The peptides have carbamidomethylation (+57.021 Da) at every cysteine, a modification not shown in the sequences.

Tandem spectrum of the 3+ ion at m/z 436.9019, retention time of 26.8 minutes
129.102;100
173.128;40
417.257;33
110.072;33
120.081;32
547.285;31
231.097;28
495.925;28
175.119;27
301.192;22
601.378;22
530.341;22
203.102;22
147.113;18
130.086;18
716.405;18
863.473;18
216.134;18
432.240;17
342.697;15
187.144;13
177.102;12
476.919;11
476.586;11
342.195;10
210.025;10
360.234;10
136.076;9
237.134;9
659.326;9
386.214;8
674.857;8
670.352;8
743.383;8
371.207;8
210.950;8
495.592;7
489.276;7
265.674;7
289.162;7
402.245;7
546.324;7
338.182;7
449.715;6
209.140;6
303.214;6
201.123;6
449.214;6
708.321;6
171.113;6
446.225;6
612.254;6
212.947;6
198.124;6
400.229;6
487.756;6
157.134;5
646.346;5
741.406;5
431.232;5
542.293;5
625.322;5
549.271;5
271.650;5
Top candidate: SKTEFDALNRK [99%]
Chemical formula: C56H93N17O19
Error: +0.4 ppm
Matched intensity: 47%
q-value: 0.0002
Organism: Phaffia rhodozyma
Observed mass: 1307.684 Da
Order not shown by the fragments: S1-K2, T3-E4
Annotated peaks: immonium F (120.08), y1-H2O (129.10), y1-NH3 (130.09), y1 (147.11), b2-H2O (198.12), b2 (216.13), y4++ (265.67), y5++ (301.19), y2 (303.21), y3-NH3 (400.23), y3 (417.26), y7++ (432.24), b4 (446.23), y8-H2O++ (487.76), y4 (530.34), y9++ (547.29), y5 (601.38), b6 (708.32), y6 (716.41), y7 (863.47)

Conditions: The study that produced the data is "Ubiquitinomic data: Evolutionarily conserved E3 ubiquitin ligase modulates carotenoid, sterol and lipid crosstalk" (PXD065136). The material is from Phaffia rhodozyma. Recorded for this sample: strain: CBS 6938; genotype: wild type; material: cells; time: 12 h culture; extract: K-ε-GG ubiquitin remnant peptide enrichment. The protein sample was treated with trypsin for digestion. The mass spectrometer used was Q Exactive HF-X, with HCD as the fragmentation method.